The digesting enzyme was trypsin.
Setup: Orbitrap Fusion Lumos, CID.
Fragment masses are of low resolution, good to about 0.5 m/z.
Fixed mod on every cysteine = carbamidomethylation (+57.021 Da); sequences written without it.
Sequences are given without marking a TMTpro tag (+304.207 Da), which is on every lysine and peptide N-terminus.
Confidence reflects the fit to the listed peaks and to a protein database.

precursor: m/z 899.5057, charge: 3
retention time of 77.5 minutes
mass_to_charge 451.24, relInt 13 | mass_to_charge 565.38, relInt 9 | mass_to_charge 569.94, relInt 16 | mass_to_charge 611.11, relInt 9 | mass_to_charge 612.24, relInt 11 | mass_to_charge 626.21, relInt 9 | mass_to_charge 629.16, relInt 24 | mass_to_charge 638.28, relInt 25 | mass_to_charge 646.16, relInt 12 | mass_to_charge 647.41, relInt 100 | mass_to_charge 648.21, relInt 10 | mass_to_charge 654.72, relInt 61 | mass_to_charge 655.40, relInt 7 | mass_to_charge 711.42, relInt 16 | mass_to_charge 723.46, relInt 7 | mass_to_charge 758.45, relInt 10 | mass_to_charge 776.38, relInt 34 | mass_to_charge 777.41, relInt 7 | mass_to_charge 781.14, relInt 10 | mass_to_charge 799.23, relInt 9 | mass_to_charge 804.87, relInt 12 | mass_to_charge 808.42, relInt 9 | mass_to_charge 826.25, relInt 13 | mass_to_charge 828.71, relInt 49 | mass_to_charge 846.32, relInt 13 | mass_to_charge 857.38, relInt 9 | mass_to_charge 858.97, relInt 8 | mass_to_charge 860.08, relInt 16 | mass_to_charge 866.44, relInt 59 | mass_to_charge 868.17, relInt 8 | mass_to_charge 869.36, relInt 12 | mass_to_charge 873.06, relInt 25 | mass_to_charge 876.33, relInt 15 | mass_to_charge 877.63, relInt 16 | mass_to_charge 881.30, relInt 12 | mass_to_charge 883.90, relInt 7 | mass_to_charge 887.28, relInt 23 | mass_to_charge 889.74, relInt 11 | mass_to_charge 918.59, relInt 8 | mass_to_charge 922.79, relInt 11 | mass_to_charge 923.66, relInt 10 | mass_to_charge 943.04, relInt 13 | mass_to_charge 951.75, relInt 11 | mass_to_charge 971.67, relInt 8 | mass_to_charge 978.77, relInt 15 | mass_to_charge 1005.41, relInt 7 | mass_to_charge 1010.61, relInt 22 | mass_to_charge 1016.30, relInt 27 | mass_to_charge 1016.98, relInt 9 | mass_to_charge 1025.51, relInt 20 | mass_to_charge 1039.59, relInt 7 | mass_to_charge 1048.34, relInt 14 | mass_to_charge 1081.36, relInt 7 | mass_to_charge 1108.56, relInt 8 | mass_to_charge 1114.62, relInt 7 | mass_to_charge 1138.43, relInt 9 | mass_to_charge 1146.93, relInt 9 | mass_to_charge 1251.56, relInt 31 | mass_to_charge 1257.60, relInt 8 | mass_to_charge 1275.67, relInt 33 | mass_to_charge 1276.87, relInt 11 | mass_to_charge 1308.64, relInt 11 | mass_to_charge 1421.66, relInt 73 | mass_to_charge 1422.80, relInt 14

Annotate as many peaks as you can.
451.24	y1
647.41	y3
776.38	y4
877.63	y5
978.77	y6
1275.67	y9
638.28	y9++
723.46	y11++
808.42	y13++
1146.93	y19++
918.59	b6
1251.56	b9
1308.64	b10
654.72	b10++
1421.66	b11
711.42	b11++
860.08	b14++
1025.51	b17++
758.45	y4-H2O
1257.60	y9-H2O
1114.62	b19-H2O++
777.41	y4 iso1
1422.80	b11 iso1

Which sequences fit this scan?
1. VLASNEYGIGLPAETTEPVK	near certain

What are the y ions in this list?
y1, y3, y4, y5, y6, y9, y11, y13 and y19.